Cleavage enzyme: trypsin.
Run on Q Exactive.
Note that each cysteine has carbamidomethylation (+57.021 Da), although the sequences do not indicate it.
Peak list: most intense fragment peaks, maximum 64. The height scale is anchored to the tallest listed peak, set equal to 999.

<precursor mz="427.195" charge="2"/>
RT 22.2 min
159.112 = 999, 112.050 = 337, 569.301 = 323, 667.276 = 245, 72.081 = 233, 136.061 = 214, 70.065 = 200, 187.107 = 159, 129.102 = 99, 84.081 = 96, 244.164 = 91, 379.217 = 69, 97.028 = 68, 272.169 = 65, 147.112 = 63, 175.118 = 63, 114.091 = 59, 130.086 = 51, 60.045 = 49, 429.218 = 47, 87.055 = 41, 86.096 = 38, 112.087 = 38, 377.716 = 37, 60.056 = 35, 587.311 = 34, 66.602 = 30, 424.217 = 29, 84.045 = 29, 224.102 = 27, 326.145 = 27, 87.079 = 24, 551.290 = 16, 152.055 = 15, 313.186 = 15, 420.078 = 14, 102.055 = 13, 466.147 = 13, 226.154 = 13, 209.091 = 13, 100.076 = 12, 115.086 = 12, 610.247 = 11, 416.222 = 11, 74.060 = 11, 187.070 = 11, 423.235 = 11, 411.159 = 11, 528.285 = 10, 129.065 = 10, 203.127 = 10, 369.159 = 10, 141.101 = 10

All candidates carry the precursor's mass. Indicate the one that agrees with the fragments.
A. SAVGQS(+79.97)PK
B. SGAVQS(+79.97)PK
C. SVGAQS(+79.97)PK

Candidate C. Matched b and y ions per candidate: 3 for A, 3 for B and 5 for C.

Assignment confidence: very likely, 95%
Identified fragments: 147.112 (y1) | 244.164 (y2) | 411.159 (y3) | 667.276 (y6) | 187.107 (b2) | 129.102 (y1-H2O) | 130.086 (y1-NH3) | 226.154 (y2-H2O) | 313.186 (y3-H3PO4) | 569.301 (y6-H3PO4) | 60.045 (a1) | 159.112 (a2) | 129.065 (GA internal) | 70.065 (immonium P) | 72.081 (immonium V) | 84.045 (immonium Q-NH3) | 84.081 (immonium K-NH3)